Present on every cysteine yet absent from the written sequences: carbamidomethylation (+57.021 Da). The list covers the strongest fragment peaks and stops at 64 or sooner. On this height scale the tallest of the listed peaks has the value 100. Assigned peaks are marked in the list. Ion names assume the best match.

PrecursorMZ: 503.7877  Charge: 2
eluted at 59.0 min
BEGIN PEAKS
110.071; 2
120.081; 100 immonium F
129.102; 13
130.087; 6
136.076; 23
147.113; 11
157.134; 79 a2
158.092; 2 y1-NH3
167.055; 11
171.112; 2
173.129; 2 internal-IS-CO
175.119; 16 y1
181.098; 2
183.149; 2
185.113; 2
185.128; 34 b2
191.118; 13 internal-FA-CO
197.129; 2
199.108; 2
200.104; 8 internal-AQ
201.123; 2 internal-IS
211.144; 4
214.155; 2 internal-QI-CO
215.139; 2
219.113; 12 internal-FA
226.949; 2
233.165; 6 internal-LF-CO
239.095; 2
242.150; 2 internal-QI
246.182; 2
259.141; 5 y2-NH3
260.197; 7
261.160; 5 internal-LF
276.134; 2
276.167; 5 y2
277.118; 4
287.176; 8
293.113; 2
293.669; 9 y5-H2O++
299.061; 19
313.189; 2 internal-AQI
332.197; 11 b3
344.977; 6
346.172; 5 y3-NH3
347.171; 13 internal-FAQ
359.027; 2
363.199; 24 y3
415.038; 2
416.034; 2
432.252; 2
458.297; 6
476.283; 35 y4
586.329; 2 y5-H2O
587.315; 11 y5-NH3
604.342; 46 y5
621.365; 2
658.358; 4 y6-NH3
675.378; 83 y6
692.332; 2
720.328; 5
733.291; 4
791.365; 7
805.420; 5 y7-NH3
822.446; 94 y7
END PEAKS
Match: ALFAQISTR, firm
PTMs: none; Precursor error: +0.1 ppm; Share of listed intensity explained: 79%; Bond coverage: 7 of 8; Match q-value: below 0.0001; Protein: NAD(P)-binding domain-containing protein (LOC101253410, A0A3Q7I008); Position in protein: 299-307; Precursor neutral mass: 1005.561 Da

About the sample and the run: The biological source of the sample is Solanum lycopersicum. Experimental condition: strain: Micro-Tom; material: stamens from 10 mm floral buds. Protease: trypsin. Acquisition instrument: Q Exactive.